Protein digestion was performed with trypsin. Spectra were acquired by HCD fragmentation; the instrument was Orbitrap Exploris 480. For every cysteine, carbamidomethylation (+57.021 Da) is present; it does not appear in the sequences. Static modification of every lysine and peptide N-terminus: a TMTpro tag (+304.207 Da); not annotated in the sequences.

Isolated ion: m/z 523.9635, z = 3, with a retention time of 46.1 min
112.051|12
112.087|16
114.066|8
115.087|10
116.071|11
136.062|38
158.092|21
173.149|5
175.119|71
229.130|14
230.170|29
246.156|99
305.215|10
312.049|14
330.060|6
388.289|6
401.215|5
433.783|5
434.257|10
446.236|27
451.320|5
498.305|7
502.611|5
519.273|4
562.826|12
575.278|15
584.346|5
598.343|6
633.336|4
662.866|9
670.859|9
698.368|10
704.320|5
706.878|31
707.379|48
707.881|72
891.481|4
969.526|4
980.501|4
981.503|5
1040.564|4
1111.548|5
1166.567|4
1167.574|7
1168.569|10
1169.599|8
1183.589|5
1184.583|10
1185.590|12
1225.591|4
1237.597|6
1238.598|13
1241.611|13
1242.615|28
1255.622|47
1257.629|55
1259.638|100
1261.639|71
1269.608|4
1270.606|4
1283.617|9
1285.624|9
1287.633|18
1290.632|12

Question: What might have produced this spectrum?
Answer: EKEEAEAR
Posterior probability: 0.99
Runners-up: -

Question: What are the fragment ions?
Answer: 246.156 y2, 175.119 y1, 446.236 y4, 158.092 y1-17, 112.087 imm. R-17, 575.278 y5, 229.130 y2-17, 562.826 b4^2, 434.257 b1, 305.215 intact tag, 662.866 b6^2, 498.305 b3^2, 598.343 b5^2, 704.320 y6, 433.783 b2^2

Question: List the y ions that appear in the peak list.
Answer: y1, y2, y4, y5 and y6.